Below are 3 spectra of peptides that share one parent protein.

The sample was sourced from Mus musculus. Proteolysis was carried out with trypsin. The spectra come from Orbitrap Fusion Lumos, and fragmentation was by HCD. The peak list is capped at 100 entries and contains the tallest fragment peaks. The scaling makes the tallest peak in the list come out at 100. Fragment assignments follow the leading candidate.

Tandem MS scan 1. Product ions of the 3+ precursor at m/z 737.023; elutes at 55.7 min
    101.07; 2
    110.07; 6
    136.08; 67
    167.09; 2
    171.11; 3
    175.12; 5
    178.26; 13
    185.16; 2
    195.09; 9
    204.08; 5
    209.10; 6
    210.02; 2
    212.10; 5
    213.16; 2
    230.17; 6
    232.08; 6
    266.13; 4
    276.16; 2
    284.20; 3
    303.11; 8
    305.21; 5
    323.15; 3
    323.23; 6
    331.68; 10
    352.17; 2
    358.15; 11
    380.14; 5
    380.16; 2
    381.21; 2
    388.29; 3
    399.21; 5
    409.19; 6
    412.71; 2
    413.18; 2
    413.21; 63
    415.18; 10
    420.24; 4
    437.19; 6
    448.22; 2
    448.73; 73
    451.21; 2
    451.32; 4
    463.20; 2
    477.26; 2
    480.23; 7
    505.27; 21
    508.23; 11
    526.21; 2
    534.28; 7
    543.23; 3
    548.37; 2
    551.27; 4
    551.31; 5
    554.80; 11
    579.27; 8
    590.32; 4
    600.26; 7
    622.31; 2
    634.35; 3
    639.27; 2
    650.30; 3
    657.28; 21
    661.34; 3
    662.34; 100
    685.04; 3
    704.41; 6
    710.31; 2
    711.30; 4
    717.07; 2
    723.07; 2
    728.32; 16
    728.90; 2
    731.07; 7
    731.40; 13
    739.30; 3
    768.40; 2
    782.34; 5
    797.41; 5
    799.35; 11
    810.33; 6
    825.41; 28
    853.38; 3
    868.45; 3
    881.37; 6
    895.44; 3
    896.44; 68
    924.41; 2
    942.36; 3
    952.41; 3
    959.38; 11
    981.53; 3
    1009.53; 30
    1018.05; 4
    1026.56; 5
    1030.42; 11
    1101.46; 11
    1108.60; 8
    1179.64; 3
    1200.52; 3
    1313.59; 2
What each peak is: b4+ 662.34 | b6+ 896.44 | immonium Y 136.08 | b7+ 1009.53 | b5+ 825.41 | y7+ 657.28 | y8+ 728.32 | y12+ 1101.46 | y3+ 358.15 | y9+ 799.35 | y10+ 959.38 | y11+ 1030.42 | y4+ 415.18 | internal GH 195.09 | internal AAC[+57.0215] 303.11 | b8+ 1108.60 | y6+ 600.26 | b3+ 534.28 | internal HA 209.10 | internal AC[+57.0215] 232.08 | immonium H 110.07 | cleaved tag 305.21 | a5+ 797.41 | internal AC[+57.0215]-CO 204.08 | b1+ 420.24 | internal GHA 266.13 | b9+ 1179.64 | a7+ 981.53 | internal VA 171.11 | y13+ 1200.52 | internal QGH 323.15 | a6+ 868.45 | y5+ 543.23 | internal ALV 284.20 | a4+ 634.35 | y10-NH3+ 942.36 | b2+ 477.26 | immonium Q 101.07 | internal LV 213.16 | internal LV-CO 185.16 | y5-NH3+ 526.21 | internal GH-CO 167.09
Proposed sequence: [+304.2071]-DGGQYALVAAC[+57.0215]AAGGQGHAM
Confidence: confident, 99%

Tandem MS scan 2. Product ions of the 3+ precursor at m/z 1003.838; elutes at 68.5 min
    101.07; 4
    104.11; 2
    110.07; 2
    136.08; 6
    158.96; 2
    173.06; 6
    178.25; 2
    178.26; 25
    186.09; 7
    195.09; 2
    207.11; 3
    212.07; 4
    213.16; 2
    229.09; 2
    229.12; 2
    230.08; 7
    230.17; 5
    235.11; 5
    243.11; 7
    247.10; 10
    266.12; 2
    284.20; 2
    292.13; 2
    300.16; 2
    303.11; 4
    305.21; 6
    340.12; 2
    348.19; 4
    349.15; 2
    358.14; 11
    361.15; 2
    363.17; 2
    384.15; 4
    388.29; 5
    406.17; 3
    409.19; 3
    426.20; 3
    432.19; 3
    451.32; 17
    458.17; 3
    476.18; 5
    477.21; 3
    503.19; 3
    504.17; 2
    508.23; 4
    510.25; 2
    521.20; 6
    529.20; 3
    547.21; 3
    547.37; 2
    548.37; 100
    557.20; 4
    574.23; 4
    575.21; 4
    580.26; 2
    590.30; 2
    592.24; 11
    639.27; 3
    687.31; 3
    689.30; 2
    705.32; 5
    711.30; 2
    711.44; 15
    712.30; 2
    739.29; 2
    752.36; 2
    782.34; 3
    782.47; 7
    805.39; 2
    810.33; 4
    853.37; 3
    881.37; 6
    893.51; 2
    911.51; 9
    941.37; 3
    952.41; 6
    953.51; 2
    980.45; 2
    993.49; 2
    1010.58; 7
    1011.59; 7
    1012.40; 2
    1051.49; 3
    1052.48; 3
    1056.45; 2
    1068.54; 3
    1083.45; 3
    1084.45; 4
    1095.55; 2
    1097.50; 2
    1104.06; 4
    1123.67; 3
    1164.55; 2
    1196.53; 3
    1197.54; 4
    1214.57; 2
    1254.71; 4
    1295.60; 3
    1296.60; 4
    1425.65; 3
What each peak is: y2+ 548.37 | y1+ 451.32 | y3+ 711.44 | b4+ 358.14 | b6+ 592.24 | y5+ 911.51 | y4+ 782.47 | y6+ isotope 1011.59 | internal GGQ 243.11 | b3+ 230.08 | y6+ 1010.58 | internal GQ 186.09 | cleaved tag 305.21 | b5+ 521.20 | immonium Y 136.08 | b2+ 173.06 | internal YA 235.11 | b7+ 705.32 | b3-H2O+ 212.07 | internal YAL 348.19 | internal AAC[+57.0215] 303.11 | b6-NH3+ 575.21 | immonium Q 101.07 | b6-H2O+ 574.23 | y8+ 1254.71 | b5-H2O+ 503.19 | y7+ 1123.67 | internal GGQY 406.17 | internal YA-CO 207.11 | b7-H2O+ 687.31 | internal LV 213.16 | b5-NH3+ 504.17 | internal QY 292.13 | b4-H2O+ 340.12 | internal GHA 266.12 | internal ALV 284.20 | immonium H 110.07 | internal QYA 363.17 | internal VEA 300.16 | internal GQY 349.15 | y5-H2O+ 893.51 | internal GH 195.09 | internal VE 229.12
Proposed sequence: DGGQYALVAAC[+57.0215]AAGGQGHAMIVEAYPK[+304.2071]
Confidence: confident, 99%

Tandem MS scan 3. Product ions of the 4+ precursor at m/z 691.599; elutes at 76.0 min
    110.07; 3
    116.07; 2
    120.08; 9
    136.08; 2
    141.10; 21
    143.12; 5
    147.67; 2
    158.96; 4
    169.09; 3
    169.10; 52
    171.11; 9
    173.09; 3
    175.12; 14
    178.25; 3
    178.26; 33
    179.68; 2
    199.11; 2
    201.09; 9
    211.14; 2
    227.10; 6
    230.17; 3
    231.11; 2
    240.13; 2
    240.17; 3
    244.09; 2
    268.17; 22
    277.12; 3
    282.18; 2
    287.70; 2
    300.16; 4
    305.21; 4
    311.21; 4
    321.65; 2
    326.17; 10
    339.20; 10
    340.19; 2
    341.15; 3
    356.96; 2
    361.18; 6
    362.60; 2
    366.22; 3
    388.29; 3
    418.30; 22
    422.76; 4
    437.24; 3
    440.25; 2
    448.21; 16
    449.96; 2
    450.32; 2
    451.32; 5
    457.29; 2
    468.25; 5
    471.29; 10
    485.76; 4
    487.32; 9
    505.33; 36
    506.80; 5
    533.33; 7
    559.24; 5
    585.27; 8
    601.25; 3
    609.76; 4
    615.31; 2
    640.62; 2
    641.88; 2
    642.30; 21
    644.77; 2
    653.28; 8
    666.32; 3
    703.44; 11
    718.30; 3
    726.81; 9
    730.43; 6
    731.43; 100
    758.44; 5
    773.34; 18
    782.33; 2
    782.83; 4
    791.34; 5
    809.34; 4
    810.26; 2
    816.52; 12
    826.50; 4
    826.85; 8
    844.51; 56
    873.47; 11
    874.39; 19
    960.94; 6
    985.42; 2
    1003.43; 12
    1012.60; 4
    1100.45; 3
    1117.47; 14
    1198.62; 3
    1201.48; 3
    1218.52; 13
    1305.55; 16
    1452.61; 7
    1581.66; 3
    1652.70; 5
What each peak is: b4+ 731.43 | b5+ 844.51 | internal PA 169.10 | b2+ 505.33 | b1+ 418.30 | internal PAV 268.17 | internal PA-CO 141.10 | y6+ 642.30 | y8+ 874.39 | y7+ 773.34 | y4+ 448.21 | y12+ 1305.55 | y10+ 1117.47 | y1+ 175.12 | y11+ 1218.52 | a5+ 816.52 | y9+ 1003.43 | a4+ 703.44 | internal PAVA 339.20 | internal AV 171.11 | b2-H2O+ 487.32 | immonium F 120.08 | y13++ 726.81 | internal AE 201.09 | y12++ 653.28 | y15++ 826.85 | y5+ 585.27 | y13+ 1452.61 | internal PE 227.10 | y3+ 361.18 | y14++ 791.34 | internal AV-CO 143.12 | y10++ 559.24 | internal PAVAE 468.25 | y15+ 1652.70 | b7+ 1012.60 | y14-H2O++ isotope 782.83 | cleaved tag 305.21 | y11++ 609.76 | b5-H2O+ 826.50 | internal VAE 300.16 | y14+ 1581.66 | y11-NH3++ 601.25 | immonium H 110.07 | internal AE-CO 173.09 | y10-NH3+ 1100.45 | internal EF 277.12 | y11-NH3+ 1201.48 | y13-NH3++ 718.30 | internal PAVAEF 615.31 | internal NE 244.09 | y9-H2O+ 985.42 | y18+++ 640.62 | internal PEL 340.19 | y14-H2O++ 782.33 | y12-NH3++ 644.77 | internal PE-CO 199.11 | y6++ 321.65 | internal LPA 282.18 | internal LP 211.14
Proposed sequence: [+304.2071]-LSPELPAVAEFSTNETMGHSADR
Confidence: confident, 99%

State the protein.
Trifunctional enzyme subunit beta, mitochondrial (Hadhb, Q99JY0).

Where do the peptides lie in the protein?
LSPELPAVAEFSTNETMGHSADR (208-230), DGGQYALVAACAAGGQGHAM (449-468), DGGQYALVAACAAGGQGHAMIVEAYPK (449-475).

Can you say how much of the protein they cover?
The sequence coverage is 50 of 475 residues, equal to 11%.